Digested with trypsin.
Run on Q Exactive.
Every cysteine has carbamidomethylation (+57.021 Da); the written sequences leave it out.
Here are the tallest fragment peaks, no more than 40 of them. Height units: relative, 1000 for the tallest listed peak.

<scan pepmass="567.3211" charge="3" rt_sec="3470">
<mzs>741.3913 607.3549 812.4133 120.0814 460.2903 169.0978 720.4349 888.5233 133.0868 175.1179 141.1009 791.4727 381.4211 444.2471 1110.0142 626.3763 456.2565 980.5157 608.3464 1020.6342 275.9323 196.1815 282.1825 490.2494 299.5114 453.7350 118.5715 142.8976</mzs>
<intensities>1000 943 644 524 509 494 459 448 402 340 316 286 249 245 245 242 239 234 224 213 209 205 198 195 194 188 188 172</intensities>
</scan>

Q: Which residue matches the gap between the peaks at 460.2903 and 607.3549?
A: Delta = 147.0646; match: phenylalanine (F) (residue mass 147.0684).

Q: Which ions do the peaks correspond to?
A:
mz,ion
120.0814,imm. F
141.1009,internal AP-CO
169.0978,internal AP
175.1179,y_1
282.1825,internal PAL
456.2565,b_4
460.2903,y_4
607.3549,y_5
608.3464,b_6-H2O
720.4349,y_6
741.3913,b_7
791.4727,y_7
812.4133,b_8
888.5233,y_8
980.5157,b_10

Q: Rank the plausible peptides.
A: LRADGIDAPALFLTAR, probability 99%

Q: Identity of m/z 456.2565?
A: m/z 456.2565 is identified as b_4, representing the first 4 residues (LRAD), charge 1+.